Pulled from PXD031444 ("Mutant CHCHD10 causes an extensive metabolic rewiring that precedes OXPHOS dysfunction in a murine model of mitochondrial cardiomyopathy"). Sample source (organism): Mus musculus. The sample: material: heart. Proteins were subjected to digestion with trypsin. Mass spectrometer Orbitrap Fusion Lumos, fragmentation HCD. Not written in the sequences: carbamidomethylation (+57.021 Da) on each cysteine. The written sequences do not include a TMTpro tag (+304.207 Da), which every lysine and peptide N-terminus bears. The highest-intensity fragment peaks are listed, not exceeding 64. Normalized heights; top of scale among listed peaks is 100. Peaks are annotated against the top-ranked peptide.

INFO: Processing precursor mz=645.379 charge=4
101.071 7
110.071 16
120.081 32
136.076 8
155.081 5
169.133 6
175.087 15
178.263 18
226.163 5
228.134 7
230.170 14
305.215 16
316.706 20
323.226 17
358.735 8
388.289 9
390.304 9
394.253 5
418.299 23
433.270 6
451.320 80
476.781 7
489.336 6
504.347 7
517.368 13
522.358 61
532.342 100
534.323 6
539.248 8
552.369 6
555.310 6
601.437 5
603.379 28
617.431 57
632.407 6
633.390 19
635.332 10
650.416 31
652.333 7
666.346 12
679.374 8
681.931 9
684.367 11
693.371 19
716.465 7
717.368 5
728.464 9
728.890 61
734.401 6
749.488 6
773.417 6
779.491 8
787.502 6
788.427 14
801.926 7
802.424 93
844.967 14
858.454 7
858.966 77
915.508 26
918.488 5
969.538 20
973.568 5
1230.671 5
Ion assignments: 451.320 y1 +K; 226.163 y1++; 522.358 y2 +A; 650.416 y3 +Q; 749.488 y4 +V; 489.336 b2 +AI; 603.379 b3 +N; 716.465 b4 +I; 787.502 b5 +A; 973.568 b7 +GE; 693.371 b11++; 728.890 b12++ +A; 802.424 b13++ +F; 858.966 b14++ +L; 915.508 b15++ +L; 504.347 y2-H2O; 632.407 y3-H2O; 633.390 y3-NH3; 1230.671 b10-H2O; 684.367 b11-H2O++; 228.134 internal-IN; 101.071 Q immonium; 110.071 H immonium; 120.081 F immonium; 305.215 tag ion
Likeliest peptide: AINIAGETSSHAFLLVQAK
Certainty: near certain, 98%
PTMs: only the fixed ones | Molecular formula: C104[13C]14H194N26[15N]4O33 | Cleavages seen: 13 of 18 | Source protein: Titin (Ttn, A2ASS6) | Residues: 2159-2177 | Order taken from the database: A1-I2, G6-E7, T8-H11